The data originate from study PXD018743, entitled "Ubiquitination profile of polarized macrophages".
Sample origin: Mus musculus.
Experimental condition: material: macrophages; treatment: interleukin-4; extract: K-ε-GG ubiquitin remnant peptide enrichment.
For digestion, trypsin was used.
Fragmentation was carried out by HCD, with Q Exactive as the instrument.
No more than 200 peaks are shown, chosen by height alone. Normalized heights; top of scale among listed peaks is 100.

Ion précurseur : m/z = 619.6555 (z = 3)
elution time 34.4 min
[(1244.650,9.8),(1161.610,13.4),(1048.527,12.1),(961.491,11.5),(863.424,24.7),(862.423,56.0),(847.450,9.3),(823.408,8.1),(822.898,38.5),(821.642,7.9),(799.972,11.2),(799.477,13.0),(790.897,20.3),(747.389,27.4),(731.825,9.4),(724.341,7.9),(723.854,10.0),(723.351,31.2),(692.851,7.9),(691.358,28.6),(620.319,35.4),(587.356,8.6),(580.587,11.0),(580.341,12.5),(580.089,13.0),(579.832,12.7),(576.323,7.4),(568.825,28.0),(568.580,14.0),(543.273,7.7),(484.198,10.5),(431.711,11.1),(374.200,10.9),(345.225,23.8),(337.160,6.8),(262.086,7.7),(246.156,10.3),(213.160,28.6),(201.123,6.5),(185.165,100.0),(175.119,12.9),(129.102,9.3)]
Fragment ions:
y1 +R 175.119
y2 +A 246.156
y3 +V 345.225
y4 +K[GG] 587.356
y5 +C[Carbamidomethyl] 747.389
y5^2+ 374.200
y6 +D 862.423
y6^2+ 431.711
y7 +V 961.491
y8 +S 1048.527
y9 +L 1161.610
y11^2+ +HM[Oxidation] 723.351
y13^2+ +AQ 822.898
b2 +VI 213.160
y10-CH4SO 1244.650
y11-CH4SO^2+ 691.358
y13-CH4SO^2+ 790.897
a2 185.165
internal-LS 201.123
internal-AQH 337.160
internal-AQHM[Oxidation] 484.198
y11^2+ M+1 723.854
y6 M+1 863.424
Likeliest peptide: VIAQHM[Oxidation]LSVDC[Carbamidomethyl]K[GG]VAR
Conf.: near certain, 99%
Monoisotopic mass: 1855.9397 Da; Mass error: +2.7 ppm; Cleavages seen: 11 of 14; Protein's organism: Mus musculus; Observed mass: 1855.945 Da